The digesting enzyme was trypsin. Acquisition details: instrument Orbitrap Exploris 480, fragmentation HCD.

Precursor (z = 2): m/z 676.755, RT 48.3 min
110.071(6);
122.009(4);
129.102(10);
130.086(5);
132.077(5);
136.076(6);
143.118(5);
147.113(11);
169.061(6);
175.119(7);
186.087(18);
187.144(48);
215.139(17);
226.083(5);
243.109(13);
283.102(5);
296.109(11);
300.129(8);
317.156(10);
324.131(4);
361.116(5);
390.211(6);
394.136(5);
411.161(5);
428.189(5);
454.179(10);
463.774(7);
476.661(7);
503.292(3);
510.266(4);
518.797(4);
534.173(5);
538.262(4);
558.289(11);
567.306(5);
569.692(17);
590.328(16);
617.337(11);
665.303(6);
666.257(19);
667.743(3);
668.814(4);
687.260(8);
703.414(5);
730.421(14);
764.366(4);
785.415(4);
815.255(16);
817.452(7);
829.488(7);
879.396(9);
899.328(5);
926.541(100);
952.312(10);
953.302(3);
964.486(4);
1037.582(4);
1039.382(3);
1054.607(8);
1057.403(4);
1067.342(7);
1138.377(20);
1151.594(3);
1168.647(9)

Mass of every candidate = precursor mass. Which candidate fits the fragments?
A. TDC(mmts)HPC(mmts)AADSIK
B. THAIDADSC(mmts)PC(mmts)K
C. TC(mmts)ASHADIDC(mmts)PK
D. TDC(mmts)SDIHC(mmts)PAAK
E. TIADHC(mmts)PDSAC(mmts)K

E. Count of matched b and y ions: 1 for A, 5 for B, 1 for C, 1 for D and 15 for E.

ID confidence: 0.90
Fragment matches:
110.071,immonium H
129.102,y1-H2O
130.086,y1-NH3
147.113,y1
187.144,a2
215.139,b2
296.109,y2
324.131,internal ADH
454.179,y4
476.661,y8++
510.266,a5
534.173,y9++
538.262,b5
569.692,y10++
666.257,y6
687.260,b6
815.255,y7
952.312,y8
1057.403,b10
1067.342,y9
1138.377,y10
Likely co-fragmented peptide: GQNQPVLNITNR (2+, m/z 677.37): y1 175.119, b2 186.087, b3 300.129, y3 390.211, b4 428.189, y4 503.292, y5 617.337, y6 730.421, y7 829.488, y8 926.541, y10 1168.647